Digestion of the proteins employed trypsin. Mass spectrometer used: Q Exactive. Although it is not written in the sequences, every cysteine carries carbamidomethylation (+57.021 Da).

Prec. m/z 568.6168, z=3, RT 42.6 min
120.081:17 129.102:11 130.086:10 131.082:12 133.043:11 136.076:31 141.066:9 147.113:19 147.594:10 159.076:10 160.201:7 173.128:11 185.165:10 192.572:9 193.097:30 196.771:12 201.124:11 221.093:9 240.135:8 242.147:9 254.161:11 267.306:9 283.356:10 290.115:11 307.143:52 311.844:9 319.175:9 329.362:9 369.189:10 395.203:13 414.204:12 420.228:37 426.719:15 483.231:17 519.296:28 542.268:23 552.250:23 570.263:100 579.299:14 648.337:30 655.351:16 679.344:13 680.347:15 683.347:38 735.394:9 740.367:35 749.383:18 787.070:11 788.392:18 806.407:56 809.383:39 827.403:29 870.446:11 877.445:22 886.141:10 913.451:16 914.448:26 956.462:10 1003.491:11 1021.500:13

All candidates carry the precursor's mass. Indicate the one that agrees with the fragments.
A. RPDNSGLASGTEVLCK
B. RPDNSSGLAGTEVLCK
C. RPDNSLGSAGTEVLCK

C, RPDNSLGSAGTEVLCK. For the b and y ions, the match counts are 12 for A, 14 for B and 17 for C.

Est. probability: 99%
Fragment annotation: y1-H2O (129.102) | y1-NH3 (130.086) | internal-SA-CO (131.082) | imm C(cam) (133.043) | internal-SA-H2O (141.066) | y1 (147.113) | internal-SA (159.076) | internal-SL-CO (173.128) | internal-SL (201.124) | b2 (254.161) | y2-NH3 (290.115) | y2 (307.143) | b3 (369.189) | b8++ (414.204) | y3 (420.228) | b4 (483.231) | y4 (519.296) | a5 (542.268) | b5-H2O (552.250) | b5 (570.263) | y5 (648.337) | a6 (655.351) | b6 (683.347) | b7 (740.367) | y6 (749.383) | y7-H2O (788.392) | y7 (806.407) | b8-H2O (809.383) | b8 (827.403) | y8 (877.445) | y10-H2O (1003.491) | y10 (1021.500)